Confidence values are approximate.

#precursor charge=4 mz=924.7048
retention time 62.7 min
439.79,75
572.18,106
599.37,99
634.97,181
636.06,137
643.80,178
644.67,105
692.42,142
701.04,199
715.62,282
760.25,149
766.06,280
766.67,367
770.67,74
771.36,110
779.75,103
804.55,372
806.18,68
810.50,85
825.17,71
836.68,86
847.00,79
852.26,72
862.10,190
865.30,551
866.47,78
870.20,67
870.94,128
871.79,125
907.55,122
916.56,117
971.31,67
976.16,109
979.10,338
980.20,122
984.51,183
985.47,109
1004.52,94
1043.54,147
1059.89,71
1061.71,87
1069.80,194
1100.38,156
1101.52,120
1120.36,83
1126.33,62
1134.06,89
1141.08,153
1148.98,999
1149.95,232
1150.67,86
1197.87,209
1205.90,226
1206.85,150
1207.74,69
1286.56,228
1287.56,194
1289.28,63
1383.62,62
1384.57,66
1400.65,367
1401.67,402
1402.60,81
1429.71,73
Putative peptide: GM(+15.99)NALHVLEM(+15.99)SANPLENNGIEPGAFEGVTVFHIR - probable
Theoretical neutral mass: 3694.7872 Da
Error: +0.8 ppm
Intensity explained: 52%
Bond coverage: 11 of 33
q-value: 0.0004
Source protein: Asporin (Aspn, Q99MQ4)
Residues: 186-219
Observed mass: 3694.790 Da
Fragment matches: 1148.98 = y21++; 865.30 = y16++; 1401.67 = b13 M+1; 804.55 = y22+++; 1400.65 = b13; 979.10 = y18++; 715.62 = y13++; 1286.56 = b12; 1205.90 = y22++; 701.04 = b13++; 1069.80 = b20++; 1287.56 = b12 M+1; 984.51 = b18++; 643.80 = b12++; 1043.54 = y19++; 572.18 = y4; 1134.06 = b21++; 836.68 = y15++; 1429.71 = y13; 852.26 = b8; 806.18 = b15++; 1384.57 = b26++; 1383.62 = b13-NH3

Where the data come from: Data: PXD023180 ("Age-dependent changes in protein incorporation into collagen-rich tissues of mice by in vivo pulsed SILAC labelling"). The biological source of the sample is Mus musculus. Sample details: treatment: pulsed SILAC heavy lysine diet. Protein digestion was performed with trypsin. The fragmentation method was CID. Fragment tolerance: 0.5 m/z.